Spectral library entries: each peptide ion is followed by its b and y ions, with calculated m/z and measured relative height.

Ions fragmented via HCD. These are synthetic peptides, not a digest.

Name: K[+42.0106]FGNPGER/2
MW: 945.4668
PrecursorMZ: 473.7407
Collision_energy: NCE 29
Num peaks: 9
175.119 60 y1
318.181 130 b2
361.183 20 y3
375.203 60 b3
458.236 380 y4
489.246 50 b4
572.279 80 y5
629.300 999 y6
776.369 400 y7

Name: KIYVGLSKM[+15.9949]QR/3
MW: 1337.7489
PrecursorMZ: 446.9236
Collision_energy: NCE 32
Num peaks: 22
175.119 302 y1
242.186 93 b2
289.658 116 y4++
303.178 209 y2
333.174 349 y5++
389.716 116 y6++
405.250 209 b3
418.226 697 y7++
450.213 441 y3
467.761 674 y8++
504.318 23 b4
549.292 860 y9++
561.340 232 b5
578.308 325 y4
605.834 372 y10++
665.340 860 y5
674.424 70 b6
761.456 23 b7
778.424 139 y6
835.445 999 y7
934.514 279 y8
1097.577 23 y9

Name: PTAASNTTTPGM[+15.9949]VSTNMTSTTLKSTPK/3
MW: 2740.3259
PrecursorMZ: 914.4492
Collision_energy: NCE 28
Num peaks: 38
147.113 131 y1
199.108 315 b2
244.166 723 y2
270.145 486 b3
341.182 408 b4
345.213 145 y3
428.214 329 b5
432.245 197 y4
532.303 118 y10++
542.257 210 b6
560.340 197 y5
597.824 92 y11++
643.305 171 b7
654.845 92 y12++
673.424 92 y6
744.352 158 b8
748.885 184 y14++
798.419 118 y15++
845.400 605 b9
875.520 276 y8
900.448 158 y17++
948.974 999 y18++
962.552 460 y9
999.474 565 b11
1050.022 171 y20++
1063.599 841 y10
1100.545 171 y21++
1146.510 171 b12
1194.640 355 y11
1201.083 184 y23++
1236.601 131 y24++
1245.578 171 b13
1272.120 131 y25++
1308.683 302 y12
1332.610 105 b14
1409.730 394 y13
1496.762 447 y14
1896.941 131 y18

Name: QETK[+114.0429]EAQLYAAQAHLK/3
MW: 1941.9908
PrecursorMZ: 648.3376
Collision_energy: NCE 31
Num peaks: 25
147.113 100 y1
258.108 80 b2
260.197 70 y2
334.198 50 y6++
369.716 90 y7++
397.256 140 y3
401.190 50 b6++
451.248 180 y8++
465.220 50 b7++
468.293 170 y4
521.762 40 b8++
596.352 180 y5
601.294 30 b4
667.389 629 y6
730.337 30 b5
738.426 999 y7
801.374 60 b6
842.408 20 b14++
843.452 80 y14++
901.489 829 y8
929.432 80 b7
1014.573 260 y9
1042.516 60 b8
1142.632 30 y10
1213.669 30 y11

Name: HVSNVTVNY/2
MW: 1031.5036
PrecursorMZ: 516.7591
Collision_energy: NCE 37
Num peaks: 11
182.081 559 y1
237.135 999 b2
296.124 270 y2
319.666 90 b6++
324.167 110 b3
438.210 889 b4
537.278 809 b5
595.309 10 y5
638.326 310 b6
737.394 60 b7
851.437 50 b8

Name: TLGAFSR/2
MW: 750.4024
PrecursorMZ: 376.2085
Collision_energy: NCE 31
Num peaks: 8
175.119 70 y1
215.139 70 b2
262.151 20 y2
272.160 20 b3
409.219 50 y3
480.257 50 y4
537.278 999 y5
650.362 50 y6

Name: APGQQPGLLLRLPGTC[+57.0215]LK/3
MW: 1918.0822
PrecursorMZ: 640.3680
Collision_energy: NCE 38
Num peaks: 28
147.113 380 y1
169.097 210 b2
226.119 120 b3
260.197 230 y2
354.177 130 b4
420.228 150 y3
482.236 80 b5
521.275 40 y4
529.313 20 y9++
578.297 50 y5
585.855 80 y10++
642.397 50 y11++
670.908 110 y12++
671.404 100 b13++
675.349 370 y6
719.434 999 y13++
749.394 40 b8
750.438 20 b15++
783.463 60 y14++
788.433 90 y7
847.493 40 y15++
876.003 180 y16++
944.535 90 y8
1057.619 140 y9
1170.703 110 y10
1340.808 100 y12
1341.800 80 b13
1437.861 290 y13

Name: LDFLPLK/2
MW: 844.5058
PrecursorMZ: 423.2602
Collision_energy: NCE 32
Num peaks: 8
147.113 180 y1
229.118 150 b2
260.197 90 y2
357.250 999 y3
376.187 60 b3
470.334 100 y4
617.402 150 y5
732.429 240 y6